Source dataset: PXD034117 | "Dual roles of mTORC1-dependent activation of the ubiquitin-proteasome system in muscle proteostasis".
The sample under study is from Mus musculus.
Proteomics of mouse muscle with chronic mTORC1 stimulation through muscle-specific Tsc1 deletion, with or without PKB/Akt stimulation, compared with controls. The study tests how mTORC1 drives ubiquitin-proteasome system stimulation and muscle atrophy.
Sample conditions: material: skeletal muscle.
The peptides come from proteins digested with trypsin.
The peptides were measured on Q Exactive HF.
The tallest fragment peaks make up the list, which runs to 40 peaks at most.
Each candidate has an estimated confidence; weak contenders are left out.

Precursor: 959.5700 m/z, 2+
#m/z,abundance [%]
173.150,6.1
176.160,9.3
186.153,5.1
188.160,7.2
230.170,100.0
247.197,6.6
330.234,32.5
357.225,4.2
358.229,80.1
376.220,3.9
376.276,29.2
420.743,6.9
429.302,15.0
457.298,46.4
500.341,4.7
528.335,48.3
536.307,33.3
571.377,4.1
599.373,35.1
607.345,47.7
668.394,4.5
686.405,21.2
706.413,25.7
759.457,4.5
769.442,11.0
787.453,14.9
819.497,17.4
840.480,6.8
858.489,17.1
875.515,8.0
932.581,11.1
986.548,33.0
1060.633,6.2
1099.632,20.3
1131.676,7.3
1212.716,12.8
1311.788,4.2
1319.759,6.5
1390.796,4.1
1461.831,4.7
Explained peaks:
y1+ +K(+229.16)	376.28
y2+ +C(+57.02)	536.31
y3+ +A	607.35
y4+ +V	706.41
y5+ +L	819.50
y6+ +L	932.58
y7+ +Q	1060.63
y8+ +A	1131.68
y10+ +ST	1319.76
y11+ +A	1390.80
y12+ +A	1461.83
b1+ +(+229.16)-Q	358.23
b2+ +V	457.30
b3+ +A	528.34
b4+ +A	599.37
b5+ +S	686.41
b6+ +T	787.45
b7+ +A	858.49
b8+ +Q	986.55
b9+ +L	1099.63
b10+ +L	1212.72
b11+ +V	1311.79
b5-H2O+	668.39
b6-H2O+	769.44
b7-H2O+	840.48
a1+	330.23
a2+	429.30
a3+	500.34
a4+	571.38
a6+	759.46
intact tag	230.17
Assignment: (+229.16)-QVAASTAQLLVAC(+57.02)K(+229.16) [confident, 99%]
PTMs: a TMT 6/10/11-plex tag on the N-terminus, carbamidomethylation on C13 and a TMT 6/10/11-plex tag on K14
Monoisotopic mass: 1917.1123 Da
Error: +6.8 ppm
Explained intensity: 93%
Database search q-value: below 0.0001
Observed mass: 1917.125 Da
Order not fixed by the main ion series: none